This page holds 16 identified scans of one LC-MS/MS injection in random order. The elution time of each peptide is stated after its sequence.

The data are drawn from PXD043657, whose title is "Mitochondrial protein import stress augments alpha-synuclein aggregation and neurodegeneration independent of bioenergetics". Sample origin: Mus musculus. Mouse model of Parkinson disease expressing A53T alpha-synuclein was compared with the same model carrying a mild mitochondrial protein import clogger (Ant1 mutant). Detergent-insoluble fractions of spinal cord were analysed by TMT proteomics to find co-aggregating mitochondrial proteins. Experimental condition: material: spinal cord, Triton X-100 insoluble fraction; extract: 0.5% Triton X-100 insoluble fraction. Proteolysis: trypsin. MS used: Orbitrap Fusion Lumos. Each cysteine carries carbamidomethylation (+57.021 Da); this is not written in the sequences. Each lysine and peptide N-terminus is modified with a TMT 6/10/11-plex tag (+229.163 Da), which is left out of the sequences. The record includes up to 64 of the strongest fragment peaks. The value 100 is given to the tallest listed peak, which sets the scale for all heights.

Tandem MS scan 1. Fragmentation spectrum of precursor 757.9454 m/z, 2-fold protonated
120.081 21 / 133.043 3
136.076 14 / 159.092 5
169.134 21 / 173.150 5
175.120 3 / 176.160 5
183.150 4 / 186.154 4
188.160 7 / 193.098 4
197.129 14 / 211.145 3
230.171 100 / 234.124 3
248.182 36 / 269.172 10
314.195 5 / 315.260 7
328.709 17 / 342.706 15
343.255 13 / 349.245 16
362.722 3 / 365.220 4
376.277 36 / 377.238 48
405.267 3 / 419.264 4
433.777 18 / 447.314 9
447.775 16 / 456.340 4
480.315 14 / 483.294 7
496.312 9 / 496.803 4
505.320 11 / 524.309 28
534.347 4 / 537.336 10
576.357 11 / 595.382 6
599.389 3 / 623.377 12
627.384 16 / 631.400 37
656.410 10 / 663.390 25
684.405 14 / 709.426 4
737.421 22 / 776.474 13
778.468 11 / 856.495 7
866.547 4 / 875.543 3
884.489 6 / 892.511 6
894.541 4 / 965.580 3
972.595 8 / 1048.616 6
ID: FFVNFPSAK (99%)
Fragment matches: 120.081: Imm-F | 230.171: tag ion | 349.245: a1 | 376.277: y1 | 377.238: b1 | 447.314: y2 | 496.312: a2 | 524.309: b2 | 534.347: y3 | 595.382: a3 | 623.377: b3 | 631.400: y4 | 709.426: a4 | 737.421: b4 | 778.468: y5 | 856.495: a5 | 884.489: b5 | 892.511: y6
RT: 105.5 min

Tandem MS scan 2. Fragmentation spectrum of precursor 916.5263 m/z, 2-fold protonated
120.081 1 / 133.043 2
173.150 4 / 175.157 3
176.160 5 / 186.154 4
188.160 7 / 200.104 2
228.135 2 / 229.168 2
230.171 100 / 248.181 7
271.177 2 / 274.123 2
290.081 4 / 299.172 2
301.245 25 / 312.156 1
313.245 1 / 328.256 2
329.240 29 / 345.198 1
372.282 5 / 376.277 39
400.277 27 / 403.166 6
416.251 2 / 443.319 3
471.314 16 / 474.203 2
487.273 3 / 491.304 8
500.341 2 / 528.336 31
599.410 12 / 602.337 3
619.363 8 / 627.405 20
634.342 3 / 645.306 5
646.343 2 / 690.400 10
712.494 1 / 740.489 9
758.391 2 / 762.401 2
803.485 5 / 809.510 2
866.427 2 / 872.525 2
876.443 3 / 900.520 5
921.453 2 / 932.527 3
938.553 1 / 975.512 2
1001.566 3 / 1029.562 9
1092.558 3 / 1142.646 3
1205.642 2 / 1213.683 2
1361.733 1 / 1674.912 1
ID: VAAGVLCELAQDK (99%)
Fragment matches: 133.043: Imm-C(cam) | 200.104: AQ internal | 228.135: AGV internal | 230.171: tag ion | 274.123: LC internal | 290.081: CE internal | 299.172: AAGV internal | 301.245: a1 | 329.240: b1 | 372.282: a2 | 376.277: y1 | 400.277: b2 | 403.166: LCE internal | 443.319: a3 | 471.314: b3 | 474.203: CELA internal | 491.304: y2 | 500.341: a4 | 528.336: b4 | 599.410: a5 | 602.337: y3-NH3 | 619.363: y3 | 627.405: b5 | 690.400: y4 | 712.494: a6 | 740.489: b6 | 803.485: y5 | 872.525: a7 | 900.520: b7 | 932.527: y6 | 1001.566: a8 | 1029.562: b8 | 1092.558: y7 | 1142.646: b9 | 1205.642: y8 | 1213.683: b10 | 1361.733: y10
RT: 108.4 min

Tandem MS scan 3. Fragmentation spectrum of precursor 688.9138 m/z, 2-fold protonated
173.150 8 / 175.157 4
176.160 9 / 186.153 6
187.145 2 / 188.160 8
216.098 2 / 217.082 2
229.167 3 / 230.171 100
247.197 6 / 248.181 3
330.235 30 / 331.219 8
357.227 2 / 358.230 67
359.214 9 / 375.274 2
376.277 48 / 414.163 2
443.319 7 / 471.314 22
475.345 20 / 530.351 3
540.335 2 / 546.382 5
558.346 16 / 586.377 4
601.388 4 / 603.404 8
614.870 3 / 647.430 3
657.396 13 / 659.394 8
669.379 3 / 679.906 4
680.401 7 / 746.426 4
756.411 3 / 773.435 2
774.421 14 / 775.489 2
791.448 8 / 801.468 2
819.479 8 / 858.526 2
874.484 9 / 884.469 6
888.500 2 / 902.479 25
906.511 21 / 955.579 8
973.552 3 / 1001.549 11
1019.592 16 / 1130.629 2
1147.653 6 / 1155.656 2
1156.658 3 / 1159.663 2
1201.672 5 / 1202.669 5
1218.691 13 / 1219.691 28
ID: QLSESQVK (99%)
Fragment matches: 216.098: SQ internal | 217.082: SE internal | 230.171: tag ion | 330.235: a1 | 358.230: b1 | 376.277: y1 | 443.319: a2 | 471.314: b2 | 475.345: y2 | 530.351: a3 | 540.335: b3-H2O | 558.346: b3 | 586.377: y3-NH3 | 603.404: y3 | 669.379: b4-H2O | 679.906: precursor-H2O^2 | 680.401: precursor-NH3^2 | 746.426: a5 | 756.411: b5-H2O | 774.421: b5 | 801.468: y5-H2O | 819.479: y5 | 874.484: a6 | 884.469: b6-H2O | 888.500: y6-H2O | 902.479: b6 | 906.511: y6 | 973.552: a7 | 1001.549: b7 | 1019.592: y7
RT: 51.6 min

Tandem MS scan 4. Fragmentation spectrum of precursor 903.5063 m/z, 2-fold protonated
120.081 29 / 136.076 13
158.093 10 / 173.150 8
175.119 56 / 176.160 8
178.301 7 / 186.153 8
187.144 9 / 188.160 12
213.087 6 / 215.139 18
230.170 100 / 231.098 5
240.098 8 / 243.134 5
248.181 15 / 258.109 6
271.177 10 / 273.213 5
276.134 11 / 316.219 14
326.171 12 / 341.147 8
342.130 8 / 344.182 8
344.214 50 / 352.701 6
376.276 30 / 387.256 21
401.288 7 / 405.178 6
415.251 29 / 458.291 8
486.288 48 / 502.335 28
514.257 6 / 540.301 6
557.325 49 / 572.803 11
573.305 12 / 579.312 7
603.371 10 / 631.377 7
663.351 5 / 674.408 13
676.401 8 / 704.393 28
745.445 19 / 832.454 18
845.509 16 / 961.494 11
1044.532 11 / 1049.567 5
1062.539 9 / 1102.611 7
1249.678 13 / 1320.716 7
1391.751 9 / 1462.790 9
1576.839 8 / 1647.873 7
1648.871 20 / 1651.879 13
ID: NAAAFQETLETLIR (99%)
Fragment matches: 120.081: Imm-F | 158.093: y1-NH3 | 175.119: y1 | 187.144: TL-CO internal | 213.087: ET-H2O internal | 215.139: TL internal | 230.170: tag ion | 231.098: ET internal | 240.098: QE-H2O internal | 243.134: LE internal | 258.109: QE internal | 271.177: y2-NH3 | 276.134: FQ internal | 316.219: a1 | 326.171: ETL-H2O internal | 344.182: ETL internal | 344.214: b1 | 387.256: a2 | 401.288: y3 | 405.178: FQE internal | 415.251: b2 | 458.291: a3 | 486.288: b3 | 502.335: y4 | 540.301: b4-NH3 | 557.325: b4 | 631.377: y5 | 676.401: a5 | 704.393: b5 | 832.454: b6 | 845.509: y7 | 961.494: b7 | 1044.532: b8-H2O | 1062.539: b8 | 1102.611: y9 | 1249.678: y10 | 1320.716: y11 | 1391.751: y12 | 1462.790: y13
RT: 121.4 min

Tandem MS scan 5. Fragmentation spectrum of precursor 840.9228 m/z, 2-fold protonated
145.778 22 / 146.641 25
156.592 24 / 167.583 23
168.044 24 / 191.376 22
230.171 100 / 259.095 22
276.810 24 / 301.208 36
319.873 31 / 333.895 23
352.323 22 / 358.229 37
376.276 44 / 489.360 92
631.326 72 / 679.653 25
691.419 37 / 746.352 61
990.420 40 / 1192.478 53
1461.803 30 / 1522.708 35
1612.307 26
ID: AGSADDEDSDIK (99%)
Fragment matches: 230.171: tag ion | 301.208: b1 | 358.229: b2 | 376.276: y1 | 489.360: y2 | 631.326: b5 | 691.419: y4 | 746.352: b6 | 990.420: b8 | 1192.478: b10
RT: 48.2 min

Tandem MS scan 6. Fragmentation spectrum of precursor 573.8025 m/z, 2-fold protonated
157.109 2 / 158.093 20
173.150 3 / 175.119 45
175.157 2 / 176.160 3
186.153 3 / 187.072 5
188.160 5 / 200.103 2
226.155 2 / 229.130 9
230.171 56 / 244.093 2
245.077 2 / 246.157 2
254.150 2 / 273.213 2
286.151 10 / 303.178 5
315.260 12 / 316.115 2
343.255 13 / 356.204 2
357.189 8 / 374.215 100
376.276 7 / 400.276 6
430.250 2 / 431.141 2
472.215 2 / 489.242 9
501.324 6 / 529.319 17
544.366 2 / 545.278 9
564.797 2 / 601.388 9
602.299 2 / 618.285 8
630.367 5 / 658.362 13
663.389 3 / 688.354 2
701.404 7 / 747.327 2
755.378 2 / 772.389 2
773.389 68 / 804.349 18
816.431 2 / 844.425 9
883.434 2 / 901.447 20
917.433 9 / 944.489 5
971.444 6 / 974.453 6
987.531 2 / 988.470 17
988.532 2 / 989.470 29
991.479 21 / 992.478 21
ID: LGEEDAGAR (99%)
Fragment matches: 157.109: y1-H2O | 158.093: y1-NH3 | 175.119: y1 | 187.072: GE internal | 200.103: AGA internal | 229.130: y2-NH3 | 230.171: tag ion | 244.093: DAG internal | 245.077: ED internal | 246.157: y2 | 286.151: y3-NH3 | 303.178: y3 | 315.260: a1 | 316.115: GEE internal | 343.255: b1 | 356.204: y4-H2O | 357.189: y4-NH3 | 374.215: y4 | 400.276: b2 | 431.141: GEED internal | 472.215: y5-NH3 | 489.242: y5 | 501.324: a3 | 529.319: b3 | 564.797: precursor-H2O^2 | 618.285: y6 | 630.367: a4 | 658.362: b4 | 747.327: y7 | 755.378: b5-H2O | 773.389: b5 | 804.349: y8 | 816.431: a6 | 844.425: b6 | 883.434: b7-H2O | 901.447: b7
Apparently also in the isolation window: AEDGPAK (2+), giving 376.276: y1 | 430.250: b2 | 544.366: y3 | 545.278: b3 | 601.388: y4 | 602.299: b4
RT: 30.9 min

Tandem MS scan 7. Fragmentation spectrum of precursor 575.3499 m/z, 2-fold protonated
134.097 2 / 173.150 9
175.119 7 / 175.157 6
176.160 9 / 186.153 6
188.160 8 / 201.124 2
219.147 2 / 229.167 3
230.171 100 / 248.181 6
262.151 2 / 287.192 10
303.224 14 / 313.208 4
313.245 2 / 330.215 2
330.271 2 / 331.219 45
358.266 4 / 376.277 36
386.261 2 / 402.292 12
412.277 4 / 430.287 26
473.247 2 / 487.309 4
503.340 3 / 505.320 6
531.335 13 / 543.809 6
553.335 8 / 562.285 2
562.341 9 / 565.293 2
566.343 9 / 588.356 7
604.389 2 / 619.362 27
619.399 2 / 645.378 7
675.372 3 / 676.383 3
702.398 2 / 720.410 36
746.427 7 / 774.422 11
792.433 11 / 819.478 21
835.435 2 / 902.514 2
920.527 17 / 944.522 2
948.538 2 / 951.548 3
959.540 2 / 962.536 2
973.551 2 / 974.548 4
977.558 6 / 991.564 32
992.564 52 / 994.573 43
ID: LSTGGEK (95%)
Fragment matches: 230.171: tag ion | 358.266: y1-H2O | 376.277: y1 | 402.292: a2 | 412.277: b2-H2O | 430.287: b2 | 487.309: y2-H2O | 503.340: a3 | 505.320: y2 | 531.335: b3 | 562.341: y3 | 566.343: precursor-H2O^2 | 588.356: b4 | 619.362: y4 | 645.378: b5 | 702.398: y5-H2O | 720.410: y5 | 746.427: a6 | 774.422: b6
RT: 32.1 min

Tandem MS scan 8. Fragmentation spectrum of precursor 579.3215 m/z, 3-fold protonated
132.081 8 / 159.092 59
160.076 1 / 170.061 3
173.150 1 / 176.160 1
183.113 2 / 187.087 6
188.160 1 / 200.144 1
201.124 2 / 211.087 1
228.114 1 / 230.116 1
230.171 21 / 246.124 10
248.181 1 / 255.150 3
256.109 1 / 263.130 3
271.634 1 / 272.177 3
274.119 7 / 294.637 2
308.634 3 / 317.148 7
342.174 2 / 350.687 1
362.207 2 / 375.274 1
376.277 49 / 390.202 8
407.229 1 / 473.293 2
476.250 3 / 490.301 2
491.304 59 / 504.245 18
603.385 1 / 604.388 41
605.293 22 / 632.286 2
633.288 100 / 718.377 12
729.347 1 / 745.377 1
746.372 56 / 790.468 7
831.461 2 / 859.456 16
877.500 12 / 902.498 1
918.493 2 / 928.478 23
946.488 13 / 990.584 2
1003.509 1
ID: CNEIISWLDK (99%)
Fragment matches: 159.092: Imm-W | 183.113: IS-H2O internal | 201.124: IS internal | 230.171: tag ion | 246.124: SW-CO internal | 256.109: SW-H2O internal | 274.119: SW internal | 362.207: a1 | 376.277: y1 | 390.202: b1 | 473.293: y2-H2O | 476.250: a2 | 491.304: y2 | 504.245: b2 | 604.388: y3 | 605.293: a3 | 633.288: b3 | 718.377: a4 | 729.347: b4-NH3 | 746.372: b4 | 790.468: y4 | 831.461: a5 | 859.456: b5 | 877.500: y5 | 918.493: a6 | 928.478: b6-H2O | 946.488: b6 | 990.584: y6
RT: 113.2 min

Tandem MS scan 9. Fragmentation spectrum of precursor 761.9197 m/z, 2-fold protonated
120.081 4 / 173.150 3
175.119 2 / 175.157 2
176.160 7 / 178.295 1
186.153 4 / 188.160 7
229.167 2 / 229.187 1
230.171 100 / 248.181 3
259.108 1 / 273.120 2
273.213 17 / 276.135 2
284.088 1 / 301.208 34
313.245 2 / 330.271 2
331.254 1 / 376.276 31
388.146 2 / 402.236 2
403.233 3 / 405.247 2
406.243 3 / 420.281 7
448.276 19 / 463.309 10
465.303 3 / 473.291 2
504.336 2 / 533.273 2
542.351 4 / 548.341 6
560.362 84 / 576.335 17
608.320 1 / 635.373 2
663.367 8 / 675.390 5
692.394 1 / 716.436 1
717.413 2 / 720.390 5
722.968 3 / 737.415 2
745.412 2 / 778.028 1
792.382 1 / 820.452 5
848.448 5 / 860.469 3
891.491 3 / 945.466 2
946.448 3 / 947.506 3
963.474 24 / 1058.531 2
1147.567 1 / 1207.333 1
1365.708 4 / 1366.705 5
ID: AFQSGQDPSK (99%)
Fragment matches: 120.081: Imm-F | 230.171: tag ion | 273.120: QSG internal | 273.213: a1 | 276.135: FQ internal | 301.208: b1 | 376.276: y1 | 388.146: SGQD internal | 420.281: a2 | 448.276: b2 | 463.309: y2 | 542.351: y3-H2O | 548.341: a3 | 560.362: y3 | 576.335: b3 | 635.373: a4 | 663.367: b4 | 675.390: y4 | 692.394: a5 | 720.390: b5 | 820.452: a6 | 848.448: b6 | 860.469: y6 | 945.466: b7-H2O | 946.448: b7-NH3 | 947.506: y7 | 963.474: b7 | 1058.531: y8-NH3 | 1147.567: b9
RT: 49.8 min

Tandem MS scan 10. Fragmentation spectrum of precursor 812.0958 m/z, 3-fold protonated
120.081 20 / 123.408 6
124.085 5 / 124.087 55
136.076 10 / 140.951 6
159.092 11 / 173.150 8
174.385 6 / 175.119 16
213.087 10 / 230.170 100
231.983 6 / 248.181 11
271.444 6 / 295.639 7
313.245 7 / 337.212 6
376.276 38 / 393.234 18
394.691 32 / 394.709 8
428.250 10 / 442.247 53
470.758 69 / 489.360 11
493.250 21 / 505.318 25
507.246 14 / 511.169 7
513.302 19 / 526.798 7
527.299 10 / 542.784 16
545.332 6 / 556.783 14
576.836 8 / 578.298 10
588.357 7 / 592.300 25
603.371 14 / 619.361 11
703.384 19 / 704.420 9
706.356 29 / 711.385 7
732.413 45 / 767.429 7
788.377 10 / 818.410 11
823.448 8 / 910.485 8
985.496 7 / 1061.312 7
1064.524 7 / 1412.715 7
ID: GDRDDGPAVAIDLSGFNEK (99%)
Fragment matches: 120.081: Imm-F | 230.170: tag ion | 376.276: y1 | 394.691: b5^2 | 505.318: y2 | 507.246: b8^2 | 556.783: b9^2 | 592.300: b10^2 | 619.361: y3 | 706.356: b12^2 | 788.377: b5 | 823.448: y5 | 910.485: y6
RT: 97.5 min

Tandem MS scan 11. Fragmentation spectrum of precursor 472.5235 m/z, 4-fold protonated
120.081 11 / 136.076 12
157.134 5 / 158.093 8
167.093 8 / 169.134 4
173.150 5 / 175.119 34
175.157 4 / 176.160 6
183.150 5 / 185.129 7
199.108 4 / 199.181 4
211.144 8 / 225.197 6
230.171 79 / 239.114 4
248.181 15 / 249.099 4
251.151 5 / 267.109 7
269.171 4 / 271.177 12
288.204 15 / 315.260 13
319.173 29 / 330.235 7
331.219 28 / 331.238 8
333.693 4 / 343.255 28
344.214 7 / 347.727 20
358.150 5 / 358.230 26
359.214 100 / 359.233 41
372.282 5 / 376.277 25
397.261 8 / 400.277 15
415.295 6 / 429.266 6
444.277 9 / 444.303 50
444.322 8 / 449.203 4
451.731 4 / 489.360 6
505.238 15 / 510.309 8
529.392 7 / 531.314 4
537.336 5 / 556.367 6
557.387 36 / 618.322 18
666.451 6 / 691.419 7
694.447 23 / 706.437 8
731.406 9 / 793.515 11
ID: ITLHVPEHLIADGSR (99%)
Fragment matches: 158.093: y1-NH3 | 175.119: y1 | 230.171: tag ion | 315.260: a1 | 319.173: y3 | 343.255: b1 | 347.727: b4^2 | 397.261: b5^2 | 444.303: b2 | 505.238: y5 | 510.309: b7^2 | 529.392: a3 | 557.387: b3 | 618.322: y6 | 666.451: a4 | 694.447: b4 | 731.406: y7 | 793.515: b5
RT: 87.0 min

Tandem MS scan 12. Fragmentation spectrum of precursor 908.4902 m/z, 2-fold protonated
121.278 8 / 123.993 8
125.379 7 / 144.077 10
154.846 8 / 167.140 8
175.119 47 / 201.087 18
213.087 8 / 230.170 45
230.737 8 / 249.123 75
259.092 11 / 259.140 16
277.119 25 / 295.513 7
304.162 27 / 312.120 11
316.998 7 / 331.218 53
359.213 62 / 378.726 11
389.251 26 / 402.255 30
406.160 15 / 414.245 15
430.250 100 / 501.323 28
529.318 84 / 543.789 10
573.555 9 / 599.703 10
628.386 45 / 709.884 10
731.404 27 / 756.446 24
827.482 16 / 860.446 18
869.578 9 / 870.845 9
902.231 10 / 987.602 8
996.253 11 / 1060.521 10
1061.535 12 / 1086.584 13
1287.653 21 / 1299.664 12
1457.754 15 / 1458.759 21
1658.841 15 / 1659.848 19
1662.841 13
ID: EAVVQAEEAAAEITR (99%)
Fragment matches: 175.119: y1 | 201.087: AE internal | 230.170: tag ion | 259.092: EE internal | 259.140: y2-NH3 | 331.218: a1 | 359.213: b1 | 389.251: y3 | 402.255: a2 | 430.250: b2 | 501.323: a3 | 529.318: b3 | 628.386: b4 | 731.404: y7 | 756.446: b5 | 827.482: b6 | 860.446: y8 | 1060.521: y10 | 1287.653: y12 | 1457.754: y14 | 1458.759: y14 iso1
RT: 99.5 min

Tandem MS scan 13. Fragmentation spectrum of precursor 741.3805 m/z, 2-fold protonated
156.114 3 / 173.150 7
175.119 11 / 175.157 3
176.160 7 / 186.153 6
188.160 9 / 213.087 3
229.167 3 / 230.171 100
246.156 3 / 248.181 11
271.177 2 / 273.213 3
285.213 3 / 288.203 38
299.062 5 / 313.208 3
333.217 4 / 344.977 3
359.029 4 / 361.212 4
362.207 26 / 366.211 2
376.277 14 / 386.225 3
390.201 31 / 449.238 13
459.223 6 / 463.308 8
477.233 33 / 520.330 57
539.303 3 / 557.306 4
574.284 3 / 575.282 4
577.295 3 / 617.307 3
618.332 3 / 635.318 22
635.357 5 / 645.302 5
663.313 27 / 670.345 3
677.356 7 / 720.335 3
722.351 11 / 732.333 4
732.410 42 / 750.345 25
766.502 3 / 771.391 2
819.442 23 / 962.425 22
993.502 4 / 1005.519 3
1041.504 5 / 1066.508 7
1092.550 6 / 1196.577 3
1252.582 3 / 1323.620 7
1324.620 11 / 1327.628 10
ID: CSWSPDGSK (99%)
Fragment matches: 213.087: PD internal | 230.171: tag ion | 362.207: a1 | 376.277: y1 | 390.201: b1 | 449.238: a2 | 459.223: b2-H2O | 463.308: y2 | 477.233: b2 | 520.330: y3 | 618.332: y4-NH3 | 635.318: a3 | 635.357: y4 | 645.302: b3-H2O | 663.313: b3 | 722.351: a4 | 732.333: b4-H2O | 732.410: y5 | 750.345: b4 | 819.442: y6 | 962.425: b6 | 1005.519: y7 | 1092.550: y8
RT: 61.7 min

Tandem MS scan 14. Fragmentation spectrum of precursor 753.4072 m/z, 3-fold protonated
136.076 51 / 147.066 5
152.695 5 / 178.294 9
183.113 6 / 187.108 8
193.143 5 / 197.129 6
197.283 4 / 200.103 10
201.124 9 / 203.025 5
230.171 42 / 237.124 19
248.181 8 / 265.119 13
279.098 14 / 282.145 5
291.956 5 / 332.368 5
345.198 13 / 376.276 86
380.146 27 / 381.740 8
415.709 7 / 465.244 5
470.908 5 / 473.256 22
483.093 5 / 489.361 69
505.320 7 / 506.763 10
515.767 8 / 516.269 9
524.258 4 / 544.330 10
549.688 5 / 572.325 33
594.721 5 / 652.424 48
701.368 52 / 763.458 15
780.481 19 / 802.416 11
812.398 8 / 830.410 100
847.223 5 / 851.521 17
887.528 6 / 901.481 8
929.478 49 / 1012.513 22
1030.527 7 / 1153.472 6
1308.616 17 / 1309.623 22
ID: DQVEEVTYDVAQYIK (99%)
Fragment matches: 136.076: Imm-Y | 183.113: VT-H2O internal | 200.103: AQ internal | 201.124: VT internal | 230.171: tag ion | 237.124: TY-CO internal | 265.119: TY internal | 279.098: YD internal | 345.198: b1 | 376.276: y1 | 380.146: TYD internal | 473.256: b2 | 489.361: y2 | 544.330: a3 | 572.325: b3 | 652.424: y3 | 701.368: b4 | 763.458: y4-NH3 | 780.481: y4 | 802.416: a5 | 812.398: b5-H2O | 830.410: b5 | 851.521: y5 | 901.481: a6 | 929.478: b6 | 1012.513: b7-H2O | 1030.527: b7 | 1308.616: b9 | 1309.623: b9 iso1
RT: 114.8 min

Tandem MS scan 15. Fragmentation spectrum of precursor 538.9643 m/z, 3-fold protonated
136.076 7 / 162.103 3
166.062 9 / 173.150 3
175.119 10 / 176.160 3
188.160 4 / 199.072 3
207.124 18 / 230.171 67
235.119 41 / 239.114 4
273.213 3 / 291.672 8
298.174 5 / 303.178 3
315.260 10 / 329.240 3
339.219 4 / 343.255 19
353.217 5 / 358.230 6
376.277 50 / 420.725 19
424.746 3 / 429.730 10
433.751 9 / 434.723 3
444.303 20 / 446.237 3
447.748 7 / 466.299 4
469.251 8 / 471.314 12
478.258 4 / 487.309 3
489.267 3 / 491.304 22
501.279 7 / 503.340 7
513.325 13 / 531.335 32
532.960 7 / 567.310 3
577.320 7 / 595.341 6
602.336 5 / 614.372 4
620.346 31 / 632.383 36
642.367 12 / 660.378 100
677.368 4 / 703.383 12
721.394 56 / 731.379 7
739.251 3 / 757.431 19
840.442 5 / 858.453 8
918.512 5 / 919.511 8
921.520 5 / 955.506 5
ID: LTSEPHTEDK (99%)
Fragment matches: 207.124: PH-CO internal | 230.171: tag ion | 235.119: PH internal | 239.114: HT internal | 315.260: a1 | 343.255: b1 | 376.277: y1 | 420.725: y5-H2O^2 | 429.730: y5^2 | 444.303: b2 | 447.748: b6^2 | 469.251: y6-H2O^2 | 478.258: y6^2 | 489.267: b7-H2O^2 | 491.304: y2 | 503.340: a3 | 513.325: b3-H2O | 531.335: b3 | 532.960: precursor-H2O^3 | 602.336: y3-H2O | 620.346: y3 | 632.383: a4 | 642.367: b4-H2O | 660.378: b4 | 703.383: y4-H2O | 721.394: y4 | 757.431: b5 | 840.442: y5-H2O | 858.453: y5 | 955.506: y6
RT: 41.1 min

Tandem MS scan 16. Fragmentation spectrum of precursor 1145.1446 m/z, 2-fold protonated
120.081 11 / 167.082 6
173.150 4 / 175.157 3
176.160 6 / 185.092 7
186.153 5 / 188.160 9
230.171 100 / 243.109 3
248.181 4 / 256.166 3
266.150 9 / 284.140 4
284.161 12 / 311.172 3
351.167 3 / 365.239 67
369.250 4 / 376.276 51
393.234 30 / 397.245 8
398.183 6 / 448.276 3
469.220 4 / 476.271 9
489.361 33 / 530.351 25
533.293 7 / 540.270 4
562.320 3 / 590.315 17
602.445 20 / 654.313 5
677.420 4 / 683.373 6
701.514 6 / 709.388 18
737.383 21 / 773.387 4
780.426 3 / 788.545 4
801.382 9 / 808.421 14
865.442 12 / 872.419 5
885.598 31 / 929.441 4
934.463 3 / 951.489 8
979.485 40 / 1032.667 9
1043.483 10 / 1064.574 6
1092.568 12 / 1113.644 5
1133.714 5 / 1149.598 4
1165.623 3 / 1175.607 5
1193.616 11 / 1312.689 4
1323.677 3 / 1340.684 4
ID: YM[+15.9949]GGFAGNITFPSVILK (99%)
Fragment matches: 120.081: Imm-F | 167.082: PS-H2O internal | 185.092: PS internal | 230.171: tag ion | 243.109: AGN internal | 266.150: PSV-H2O internal | 284.161: PSV internal | 365.239: a1 | 376.276: y1 | 393.234: b1 | 397.245: PSVI internal | 476.271: b2-CH4SO | 489.361: y2 | 533.293: b3-CH4SO | 540.270: b2 | 590.315: b4-CH4SO | 602.445: y3 | 654.313: b4 | 701.514: y4 | 737.383: b5-CH4SO | 773.387: a5 | 788.545: y5 | 801.382: b5 | 808.421: b6-CH4SO | 865.442: b7-CH4SO | 872.419: b6 | 885.598: y6 | 929.441: b7 | 979.485: b8-CH4SO | 1032.667: y7 | 1043.483: b8 | 1092.568: b9-CH4SO | 1133.714: y8 | 1193.616: b10-CH4SO | 1340.684: b11-CH4SO
RT: 121.8 min